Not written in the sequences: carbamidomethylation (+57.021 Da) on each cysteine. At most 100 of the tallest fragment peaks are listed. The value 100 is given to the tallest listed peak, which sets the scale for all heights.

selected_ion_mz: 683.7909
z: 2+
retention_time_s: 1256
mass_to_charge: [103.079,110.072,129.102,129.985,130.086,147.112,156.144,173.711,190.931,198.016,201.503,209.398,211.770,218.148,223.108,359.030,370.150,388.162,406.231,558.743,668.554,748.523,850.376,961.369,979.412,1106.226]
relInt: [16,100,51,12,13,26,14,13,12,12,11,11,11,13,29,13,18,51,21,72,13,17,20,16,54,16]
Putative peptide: SYHEEEADSTAK
Confidence: high
Elemental formula: C56H83N15O25
Share of listed intensity explained: 74%
Bond coverage: 6 of 11
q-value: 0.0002
Protein match: Cell cycle checkpoint control protein RAD9A (RAD9A, Q99638)
Taxon: Homo sapiens
Observed mass: 1365.567 Da
Order not shown by the fragments: S1-Y2, E5-D8, S9-T10
Matched peaks: 147.112 y1 +K, 218.148 y2 +A, 406.231 y4 +ST, 850.376 y8, 979.412 y9 +E, 558.743 y10^2 +H, 388.162 b3 +SYH, 961.369 b8, 129.102 y1-H2O, 130.086 y1-NH3, 370.150 b3-H2O, 223.108 a2, 110.072 immonium H

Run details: Biological source: Homo sapiens. Biopsies homogenised in RIPA with inhibitors; pools of five per outcome separated by SDS-PAGE, lanes cut into horizontal slices, in-gel reduction, alkylation and trypsin digestion; nano-UHPLC-MS/MS on Q Exactive HF, label-free. enzyme=trypsin. Data acquired on Q Exactive HF.